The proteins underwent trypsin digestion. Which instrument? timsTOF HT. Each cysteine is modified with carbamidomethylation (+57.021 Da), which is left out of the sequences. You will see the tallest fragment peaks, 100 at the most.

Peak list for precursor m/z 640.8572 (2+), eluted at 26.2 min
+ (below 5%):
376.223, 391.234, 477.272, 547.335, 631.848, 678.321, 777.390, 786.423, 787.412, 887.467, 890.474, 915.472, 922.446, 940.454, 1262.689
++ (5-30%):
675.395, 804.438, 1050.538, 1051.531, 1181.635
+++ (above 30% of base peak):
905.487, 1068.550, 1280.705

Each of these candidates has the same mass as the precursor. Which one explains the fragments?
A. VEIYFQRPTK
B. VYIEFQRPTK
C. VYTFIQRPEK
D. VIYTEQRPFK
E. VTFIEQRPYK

D
Matched b and y ions: 1 for A, 3 for B, 1 for C, 10 for D and 1 for E.

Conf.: high
Peak assignments: 376.223 [b3], 391.234 [y3], 477.272 [b4], 547.335 [y4], 631.848 [prec-H2O(2+)], 675.395 [y5], 786.423 [y6-H2O], 787.412 [y6-NH3], 804.438 [y6], 890.474 [b7], 905.487 [y7], 1050.538 [y8-H2O], 1051.531 [y8-NH3], 1068.550 [y8], 1181.635 [y9], 1280.705 [prec]